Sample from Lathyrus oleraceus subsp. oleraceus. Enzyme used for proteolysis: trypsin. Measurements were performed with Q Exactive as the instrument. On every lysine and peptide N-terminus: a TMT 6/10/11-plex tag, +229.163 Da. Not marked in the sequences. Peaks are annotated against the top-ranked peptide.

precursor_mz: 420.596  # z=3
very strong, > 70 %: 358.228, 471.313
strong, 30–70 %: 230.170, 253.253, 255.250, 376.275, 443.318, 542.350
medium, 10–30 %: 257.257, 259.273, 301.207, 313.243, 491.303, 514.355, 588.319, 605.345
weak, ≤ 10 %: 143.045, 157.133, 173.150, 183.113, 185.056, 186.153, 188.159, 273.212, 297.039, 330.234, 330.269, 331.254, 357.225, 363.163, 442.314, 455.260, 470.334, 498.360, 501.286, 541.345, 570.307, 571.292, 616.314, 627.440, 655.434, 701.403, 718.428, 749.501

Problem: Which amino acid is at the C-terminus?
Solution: That is lysine (K).

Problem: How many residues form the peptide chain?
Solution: 8 residues.

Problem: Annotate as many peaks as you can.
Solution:
376.275: y1
491.303: y2
605.345: y3
718.428: y4
301.207: b1
358.228: b2
471.313: b3
542.350: b4
655.434: b5
588.319: y3-NH3
701.403: y4-NH3
273.212: a1
330.234: a2
443.318: a3
514.355: a4
627.440: a5
230.170: whole tag

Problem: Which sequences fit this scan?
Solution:
* AGIALNDK (0.99)

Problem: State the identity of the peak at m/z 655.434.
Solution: Assignment for m/z 655.434: b5, i.e. the first 5 residues (AGIAL), charge 1+.

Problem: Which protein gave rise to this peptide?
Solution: Glyceraldehyde-3-phosphate dehydrogenase, cytosolic (GAPC1, P34922, Pisum sativum), residues 302 to 309; it is shared, with other genes numbering 1.

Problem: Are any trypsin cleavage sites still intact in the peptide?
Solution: Count: 0.